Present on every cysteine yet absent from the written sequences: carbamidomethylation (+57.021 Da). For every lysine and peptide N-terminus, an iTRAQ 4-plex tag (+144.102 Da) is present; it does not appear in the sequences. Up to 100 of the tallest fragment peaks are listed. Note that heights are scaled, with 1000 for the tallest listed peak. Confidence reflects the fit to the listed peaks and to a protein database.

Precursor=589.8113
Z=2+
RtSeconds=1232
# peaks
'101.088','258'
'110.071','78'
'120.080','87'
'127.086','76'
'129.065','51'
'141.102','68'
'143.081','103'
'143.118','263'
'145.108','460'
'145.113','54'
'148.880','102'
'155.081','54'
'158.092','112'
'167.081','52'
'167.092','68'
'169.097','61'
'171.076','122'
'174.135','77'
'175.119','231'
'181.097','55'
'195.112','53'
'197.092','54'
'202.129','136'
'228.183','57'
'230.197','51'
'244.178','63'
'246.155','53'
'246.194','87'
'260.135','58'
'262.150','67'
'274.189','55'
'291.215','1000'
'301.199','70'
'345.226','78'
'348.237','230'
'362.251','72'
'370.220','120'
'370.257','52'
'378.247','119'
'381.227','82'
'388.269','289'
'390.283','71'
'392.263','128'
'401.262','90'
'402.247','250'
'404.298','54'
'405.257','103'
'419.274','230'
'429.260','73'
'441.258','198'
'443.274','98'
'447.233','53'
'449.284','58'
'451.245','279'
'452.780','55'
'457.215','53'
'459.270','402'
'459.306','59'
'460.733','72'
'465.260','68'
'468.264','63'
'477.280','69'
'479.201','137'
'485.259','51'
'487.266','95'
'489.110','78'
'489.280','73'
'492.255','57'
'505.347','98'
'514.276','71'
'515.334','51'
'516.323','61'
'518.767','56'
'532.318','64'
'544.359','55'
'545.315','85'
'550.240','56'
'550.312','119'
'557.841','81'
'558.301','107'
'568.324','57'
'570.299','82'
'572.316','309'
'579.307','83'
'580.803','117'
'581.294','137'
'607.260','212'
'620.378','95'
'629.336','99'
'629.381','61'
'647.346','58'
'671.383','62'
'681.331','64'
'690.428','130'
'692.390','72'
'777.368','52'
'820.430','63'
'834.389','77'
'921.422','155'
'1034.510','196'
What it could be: {"LSGGLGAGSCR": "99%"}
Modified residues: only the fixed ones; Elemental formula: C44[13C]3H83N16[15N]O16S; Monoisotopic mass: 1177.5995 Da; Explained intensity: 24%; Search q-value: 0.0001; Neutral mass: 1177.608 Da; Stretches of unproven order: G8-C10
Peak annotations: [(145.11, "whole tag"), (158.09, "y1-NH3"), (175.12, "y1"), (230.20, "a1"), (345.23, "b2"), (402.25, "b3"), (441.26, "b4-H2O"), (459.27, "b4"), (479.20, "y4"), (550.24, "y5"), (580.80, "parent-H2O++"), (581.29, "parent-NH3++"), (607.26, "y6"), (629.38, "b6"), (777.37, "y8"), (834.39, "y9"), (921.42, "y10")]

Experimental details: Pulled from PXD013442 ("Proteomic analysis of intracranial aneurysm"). In terms of species, the sample is from Homo sapiens. Sample conditions: material: brain vessel tissue; groups in itraq mix: control and three intracranial aneurysm subgroups (pooled). Enzyme used for proteolysis: trypsin. Peptides were fragmented with HCD and the spectra were recorded on LTQ Orbitrap.